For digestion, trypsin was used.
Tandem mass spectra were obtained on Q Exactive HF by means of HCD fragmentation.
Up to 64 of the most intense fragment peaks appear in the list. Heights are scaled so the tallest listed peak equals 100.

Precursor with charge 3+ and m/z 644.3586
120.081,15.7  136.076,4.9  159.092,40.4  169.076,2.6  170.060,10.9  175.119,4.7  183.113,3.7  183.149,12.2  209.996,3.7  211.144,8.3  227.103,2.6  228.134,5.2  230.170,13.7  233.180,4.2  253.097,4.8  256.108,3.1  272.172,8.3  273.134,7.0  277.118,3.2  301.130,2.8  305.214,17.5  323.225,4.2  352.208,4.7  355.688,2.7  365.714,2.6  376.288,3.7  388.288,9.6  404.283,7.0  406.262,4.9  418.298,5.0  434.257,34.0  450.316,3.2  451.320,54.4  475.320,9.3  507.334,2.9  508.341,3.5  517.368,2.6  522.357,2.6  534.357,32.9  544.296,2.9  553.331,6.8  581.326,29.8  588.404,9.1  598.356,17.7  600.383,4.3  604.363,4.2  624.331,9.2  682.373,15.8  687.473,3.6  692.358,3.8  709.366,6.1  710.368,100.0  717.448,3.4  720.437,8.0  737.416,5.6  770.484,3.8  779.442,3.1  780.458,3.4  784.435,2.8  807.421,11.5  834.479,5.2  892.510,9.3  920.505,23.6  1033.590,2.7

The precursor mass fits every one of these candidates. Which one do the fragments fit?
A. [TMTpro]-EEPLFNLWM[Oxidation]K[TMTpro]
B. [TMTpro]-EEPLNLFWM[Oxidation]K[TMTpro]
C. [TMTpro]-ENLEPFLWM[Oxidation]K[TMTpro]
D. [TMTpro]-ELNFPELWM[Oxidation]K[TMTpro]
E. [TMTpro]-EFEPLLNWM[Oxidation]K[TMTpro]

E
b and y ions matched to peaks: 5 for A, 4 for B, 4 for C, 4 for D and 9 for E.

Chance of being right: 99%
Peak assignments:
  120.081 immonium F
  159.092 immonium W
  183.149 internal-PL-CO
  211.144 internal-PL
  227.103 internal-EP
  228.134 internal-LN
  273.134 internal-NW-CO
  277.118 internal-FE
  301.130 internal-NW
  305.214 whole tag
  406.262 a1
  434.257 b1
  451.320 y1
  534.357 y2-CH4SO
  553.331 a2
  581.326 b2
  598.356 y2
  682.373 a3
  692.358 b3-H2O
  710.368 b3
  720.437 y3-CH4SO
  784.435 y3
  807.421 b4
  834.479 y4-CH4SO
  892.510 a5
  920.505 b5
  1033.590 b6
Probable second peptide in the scan: [TMTpro]-VALVTASTDGIGLAIAR (3+), giving y1 175.119, b2 475.320, b3 588.404, y6 600.383, b4 687.473, y8 770.484